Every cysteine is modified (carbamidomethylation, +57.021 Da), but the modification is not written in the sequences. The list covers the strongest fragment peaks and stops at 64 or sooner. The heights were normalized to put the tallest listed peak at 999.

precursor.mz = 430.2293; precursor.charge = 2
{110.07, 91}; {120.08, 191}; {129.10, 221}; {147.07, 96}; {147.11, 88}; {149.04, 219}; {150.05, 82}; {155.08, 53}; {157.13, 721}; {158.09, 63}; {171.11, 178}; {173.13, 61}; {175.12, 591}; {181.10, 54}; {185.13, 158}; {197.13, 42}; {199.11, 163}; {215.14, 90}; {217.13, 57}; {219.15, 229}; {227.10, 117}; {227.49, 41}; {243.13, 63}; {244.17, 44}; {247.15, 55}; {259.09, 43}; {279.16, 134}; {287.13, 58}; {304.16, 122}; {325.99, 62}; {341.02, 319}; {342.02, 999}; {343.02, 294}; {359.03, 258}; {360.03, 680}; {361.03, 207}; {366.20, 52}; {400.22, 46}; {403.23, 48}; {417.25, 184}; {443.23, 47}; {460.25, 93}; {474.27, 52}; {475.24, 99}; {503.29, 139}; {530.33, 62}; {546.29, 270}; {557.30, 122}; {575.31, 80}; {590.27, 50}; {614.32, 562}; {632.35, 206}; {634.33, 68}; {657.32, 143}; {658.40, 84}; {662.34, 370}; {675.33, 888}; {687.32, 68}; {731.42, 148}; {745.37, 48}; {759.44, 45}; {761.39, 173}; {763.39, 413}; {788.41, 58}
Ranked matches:
#1 ALEELER, 98%
PTMs: none; Calculated mass: 858.4447 Da; Precursor error: -0.8 ppm; Matched intensity: 29%; Bond coverage: 6 of 6; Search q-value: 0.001; Precursor neutral mass: 858.444 Da; Order not fixed by the main ion series: none
Peak assignments: 157.13 a2 | 158.09 y1-NH3 | 175.12 y1 | 185.13 b2 | 287.13 y2-NH3 | 304.16 y2 | 400.22 y3-NH3 | 417.25 y3 | 546.29 y4 | 657.32 y5-H2O | 675.33 y5 | 788.41 y6

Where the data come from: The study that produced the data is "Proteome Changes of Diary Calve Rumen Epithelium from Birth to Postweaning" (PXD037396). Source organism: Bos taurus. The digest was prepared with trypsin. Mass spectrometer: Q Exactive HF. Fragmentation method: HCD.